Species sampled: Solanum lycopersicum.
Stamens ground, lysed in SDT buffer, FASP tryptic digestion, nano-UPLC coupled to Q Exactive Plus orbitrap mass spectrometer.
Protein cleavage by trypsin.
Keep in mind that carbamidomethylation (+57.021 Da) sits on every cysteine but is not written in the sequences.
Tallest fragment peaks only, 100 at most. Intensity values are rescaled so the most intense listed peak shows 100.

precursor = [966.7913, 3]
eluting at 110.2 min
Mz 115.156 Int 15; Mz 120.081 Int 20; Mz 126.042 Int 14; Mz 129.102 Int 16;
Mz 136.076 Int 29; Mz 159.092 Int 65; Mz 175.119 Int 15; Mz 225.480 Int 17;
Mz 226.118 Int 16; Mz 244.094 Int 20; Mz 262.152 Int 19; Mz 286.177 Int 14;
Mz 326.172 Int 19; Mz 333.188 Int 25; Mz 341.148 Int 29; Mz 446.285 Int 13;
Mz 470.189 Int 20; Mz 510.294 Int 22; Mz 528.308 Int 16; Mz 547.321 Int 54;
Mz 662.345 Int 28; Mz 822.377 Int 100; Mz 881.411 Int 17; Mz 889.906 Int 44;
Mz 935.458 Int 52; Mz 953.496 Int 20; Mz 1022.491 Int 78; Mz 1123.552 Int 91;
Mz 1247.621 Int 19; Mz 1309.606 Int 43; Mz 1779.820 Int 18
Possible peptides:
1. ETLALLCTFAPQDEWTSLCDTLASR (0.99)
Modifications: only the fixed ones
Calculated monoisotopic mass: 2897.3575 Da
Mass error: -1.9 ppm
Matched intensity: 82%
Bonds covered: 12 of 24
Protein: Uncharacterized protein (LOC101261454, A0A3Q7EJU7)
Residues: 641-665
Taxon: Solanum lycopersicum
Observed mass: 2897.352 Da
Residues the ladder does not order: E1-L5, L6-A10, P11-E14, T21-L22
Assignments: y7+ at 822.377, y10+ at 1123.552, y9+ at 1022.491, Imm-W at 159.092, y5+ at 547.321, y8+ at 935.458, y15++ at 889.906, y11+ at 1309.606, internal-PQD at 341.148, y6+ at 662.345, y3+ at 333.188, b5-H2O+ at 510.294, internal-QD at 244.094, internal-PQDE at 470.189, Imm-F at 120.081, b3-H2O+ at 326.172, y2+ at 262.152, b5+ at 528.308, internal-PQ at 226.118, y1+ at 175.119, internal-TLA at 286.177